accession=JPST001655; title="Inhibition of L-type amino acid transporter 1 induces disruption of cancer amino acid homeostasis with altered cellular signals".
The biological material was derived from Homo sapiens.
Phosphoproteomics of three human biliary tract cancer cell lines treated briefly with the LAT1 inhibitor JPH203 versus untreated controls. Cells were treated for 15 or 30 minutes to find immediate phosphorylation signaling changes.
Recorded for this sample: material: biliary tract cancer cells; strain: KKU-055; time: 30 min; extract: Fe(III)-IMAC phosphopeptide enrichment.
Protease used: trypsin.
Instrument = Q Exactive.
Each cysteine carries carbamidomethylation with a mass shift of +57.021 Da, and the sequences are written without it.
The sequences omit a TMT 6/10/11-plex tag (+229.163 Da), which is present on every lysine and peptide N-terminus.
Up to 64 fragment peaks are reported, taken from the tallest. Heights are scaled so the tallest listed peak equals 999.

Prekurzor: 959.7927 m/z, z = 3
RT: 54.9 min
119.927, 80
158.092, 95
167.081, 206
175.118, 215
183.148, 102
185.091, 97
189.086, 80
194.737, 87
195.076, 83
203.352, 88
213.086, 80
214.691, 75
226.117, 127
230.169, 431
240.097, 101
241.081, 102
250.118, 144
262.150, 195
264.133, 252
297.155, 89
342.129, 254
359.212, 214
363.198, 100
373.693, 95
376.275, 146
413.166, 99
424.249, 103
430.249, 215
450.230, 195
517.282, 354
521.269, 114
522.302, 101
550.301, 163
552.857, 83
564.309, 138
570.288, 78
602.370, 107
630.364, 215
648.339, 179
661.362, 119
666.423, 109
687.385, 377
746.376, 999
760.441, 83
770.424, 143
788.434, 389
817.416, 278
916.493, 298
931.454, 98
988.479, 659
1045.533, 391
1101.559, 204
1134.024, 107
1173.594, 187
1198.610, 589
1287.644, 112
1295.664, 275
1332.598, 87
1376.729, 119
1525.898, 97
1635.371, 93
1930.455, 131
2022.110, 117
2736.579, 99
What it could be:
- EASLGTQEQNQS(+79.97)PPLGNAPQASTSR (99%)
Modified residues: phosphorylation on S12; Calculated monoisotopic mass: 2876.3504 Da; Bonds covered: 22 of 24; Protein match: KN motif and ankyrin repeat domain-containing protein 4 (KANK4, Q5T7N3); Species: Homo sapiens; Order not shown by the fragments: Q11-S12, P19-Q20
Peak annotations: y1-NH3 at 158.09; y1 at 175.12; internal-ST at 189.09; internal-PQ at 226.12; tag ion at 230.17; y2 at 262.15; internal-APQ at 297.16; b1 at 359.21; y3 at 363.20; y7(2+) at 373.69; b2 at 430.25; y4 at 450.23; b3 at 517.28; y5 at 521.27; internal-PPLGNA at 550.30; a4 at 602.37; b4 at 630.36; y13(2+) at 648.34; b5 at 687.39; y7 at 746.38; a6 at 760.44; b6-H2O at 770.42; b6 at 788.43; y8 at 817.42; b7 at 916.49; y9 at 931.45; y10 at 988.48; b8 at 1045.53; y11 at 1101.56; b9 at 1173.59; y12 at 1198.61; b10 at 1287.64; y13 at 1295.66